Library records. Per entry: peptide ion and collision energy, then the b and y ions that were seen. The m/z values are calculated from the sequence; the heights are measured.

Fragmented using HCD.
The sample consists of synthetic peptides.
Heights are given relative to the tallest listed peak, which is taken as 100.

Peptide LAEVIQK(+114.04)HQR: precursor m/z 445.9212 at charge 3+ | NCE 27
175.119: 4 y1+, 185.128: 21 b2+, 303.178: 7 y2+, 314.171: 4 b3+, 405.720: 6 y5++, 413.239: 2 b4+, 440.236: 12 y3+, 462.262: 28 y6++, 511.796: 27 y7++, 576.318: 88 y8++,
611.836: 100 y9++, 682.374: 12 y4+, 810.433: 16 y5+, 923.517: 9 y6+, 1022.585: 1 y7+

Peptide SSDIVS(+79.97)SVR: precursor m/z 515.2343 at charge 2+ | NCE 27
175.071: 45 b2+, 175.119: 15 y1+, 274.187: 3 y2+, 290.098: 100 b3+, 314.147: 6 y5++, 361.219: 12 y3+, 370.689: 8 y6++, 403.182: 31 b4+, 428.202: 6 y7++, 471.718: 7 y8++,
502.251: 8 b5+, 528.218: 58 y4+, 627.286: 47 y5+, 740.370: 33 y6+, 855.397: 62 y7+, 942.429: 5 y8+

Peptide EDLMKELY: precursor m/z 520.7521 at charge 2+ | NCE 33
182.081: 100 y1+, 245.077: 26 b2+, 295.165: 11 y2+, 358.161: 10 b3+, 424.208: 3 y3+, 489.201: 3 b4+, 552.303: 39 y4+, 617.296: 5 b5+, 683.343: 26 y5+, 746.339: 13 b6+,
796.427: 11 y6+, 859.423: 6 b7+, 911.454: 4 y7+

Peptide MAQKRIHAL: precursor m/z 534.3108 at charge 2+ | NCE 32
132.102: 6 y1+, 203.085: 9 b2+, 203.139: 12 y2+, 331.143: 6 b3+, 340.198: 17 y3+, 433.245: 100 b7++, 453.282: 3 y4+, 468.763: 91 b8++, 609.383: 17 y5+, 615.340: 13 b5+,
728.424: 7 b6+, 737.478: 34 y6+, 865.537: 38 y7+, 936.574: 21 y8+

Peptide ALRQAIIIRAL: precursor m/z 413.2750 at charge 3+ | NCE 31
132.102: 2 y1+, 185.128: 3 b2+, 203.139: 1 y2+, 235.148: 3 b4++, 270.666: 7 b5++, 293.208: 3 y5++, 341.230: 6 b3+, 359.240: 12 y3+, 469.288: 14 b4+, 472.324: 68 y4+,
518.343: 2 b9++, 527.348: 11 y9++, 540.325: 64 b5+, 583.890: 5 y10++, 585.408: 100 y5+, 653.409: 31 b6+, 698.492: 7 y6+, 766.493: 2 b7+

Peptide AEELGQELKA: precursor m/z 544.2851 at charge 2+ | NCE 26
201.087: 100 b2+, 218.150: 30 y2+, 323.182: 1 y6++, 330.130: 62 b3+, 331.234: 12 y3+, 379.724: 3 y7++, 443.214: 12 b4+, 444.245: 4 y8++, 460.277: 13 y4+, 499.761: 4 b9++,
500.235: 3 b5+, 508.767: 4 y9++, 588.335: 7 y5+, 645.357: 97 y6+, 757.336: 8 b7+, 758.441: 59 y7+, 870.420: 13 b8+, 887.483: 99 y8+, 998.515: 3 b9+, 1016.526: 4 y9+

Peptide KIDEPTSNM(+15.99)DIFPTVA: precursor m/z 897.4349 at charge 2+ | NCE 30
189.123: 21 y2+, 242.186: 2 b2+, 290.171: 6 y3+, 357.213: 6 b3+, 387.224: 100 y4+, 486.256: 21 b4+, 516.737: 4 b9++, 534.292: 19 y5+, 574.250: 16 b10++, 583.309: 3 b5+,
630.792: 13 b11++, 684.356: 9 b6+, 704.327: 8 b12++, 752.853: 3 b13++, 771.388: 5 b7+, 885.431: 3 b8+, 1032.467: 3 b9+, 1147.494: 21 b10+, 1260.578: 29 b11+, 1407.646: 26 b12+